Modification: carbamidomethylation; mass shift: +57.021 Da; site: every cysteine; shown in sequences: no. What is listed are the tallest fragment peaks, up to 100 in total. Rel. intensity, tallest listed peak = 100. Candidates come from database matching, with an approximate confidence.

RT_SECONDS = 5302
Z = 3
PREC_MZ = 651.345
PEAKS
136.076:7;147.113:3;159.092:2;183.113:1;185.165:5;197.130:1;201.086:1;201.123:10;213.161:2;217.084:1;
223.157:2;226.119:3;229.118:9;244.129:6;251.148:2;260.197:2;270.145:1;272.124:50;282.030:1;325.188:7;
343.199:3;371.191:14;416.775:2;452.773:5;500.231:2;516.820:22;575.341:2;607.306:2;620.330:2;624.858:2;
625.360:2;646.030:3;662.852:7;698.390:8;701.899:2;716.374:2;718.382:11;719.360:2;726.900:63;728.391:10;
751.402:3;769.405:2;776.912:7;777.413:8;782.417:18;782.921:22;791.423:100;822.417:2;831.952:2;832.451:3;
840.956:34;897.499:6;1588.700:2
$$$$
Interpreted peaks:
y1 +K 147.113
y2 +I 260.197
y6^2 416.775
y8^2 +AE 516.820
y10^2 +TD 624.858
y11^2 +F 698.390
y12^2 +G 726.900
y13^2 +E 791.423
y14^2 +V 840.956
y15^2 +L 897.499
b2 +[+43.0058]-DL 272.124
b3 +V 371.191
b4 +E 500.231
y12-NH3^2 718.382
y13-H2O^2 782.417
y14-H2O^2 831.952
y14-NH3^2 832.451
a2 244.129
a3 343.199
internal LV-CO 185.165
internal AE 201.086
internal VE-CO 201.123
internal LV 213.161
internal TD 217.084
internal VE 229.118
y10^2 isotope 625.360
y13-H2O^2 isotope 782.921
Putative IDs: {"[+43.0058]-DLVEGFTDAEIRRFIK": "99%"}
Modifications: carbamylation on the N-terminus | Chemical formula: C87H138N24O27 | Monoisotopic mass: 1951.0163 Da | Intensity explained: 82% | Measured neutral mass: 1951.013 Da | Order not fixed by the main ion series: T7-D8, A9-E10, I11-F14

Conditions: In terms of species, the sample is from Homo sapiens. The sample: strain: U2OS; treatment: untreated; time: 0 h; extract: His10-SUMO-2 conjugate purification (denaturing). The proteins underwent trypsin digestion. MS/MS fragmentation: HCD.